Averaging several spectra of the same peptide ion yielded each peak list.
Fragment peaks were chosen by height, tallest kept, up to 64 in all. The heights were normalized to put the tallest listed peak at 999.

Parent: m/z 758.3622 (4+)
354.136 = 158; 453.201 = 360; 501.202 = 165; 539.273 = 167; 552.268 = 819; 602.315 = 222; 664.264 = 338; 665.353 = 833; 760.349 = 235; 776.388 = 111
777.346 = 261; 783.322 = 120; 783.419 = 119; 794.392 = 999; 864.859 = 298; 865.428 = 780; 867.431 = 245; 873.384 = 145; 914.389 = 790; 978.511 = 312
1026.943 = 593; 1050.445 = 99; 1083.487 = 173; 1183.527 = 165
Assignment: SHEFYISGESYAGHYVPQLAELVYDR (0.99)
PTMs: none
Formula: C139H196N34O43
Backbone bonds with an ion: 14 of 25
Order taken from the database: S1-E3, S7-E9, S10-H14, P17-Q18, Y24-R26
Peak assignments:
* 794.392 = y6
* 665.353 = y5
* 552.268 = y4
* 914.389 = b16^2+
* 865.428 = y7
* 1026.943 = b18^2+
* 453.201 = y3
* 664.264 = b5
* 978.511 = y8
* 864.859 = b15^2+
* 777.346 = b6
* 602.315 = y10^2+
* 1083.487 = b19^2+
* 539.273 = internal-PQLAE
* 1183.527 = b21^2+
* 501.202 = b4
* 354.136 = b3
* 783.322 = b14^2+
* 776.388 = y6-18
* 1050.445 = b9

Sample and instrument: In terms of species, the sample is from Zea mays. The method of fragmentation was CID.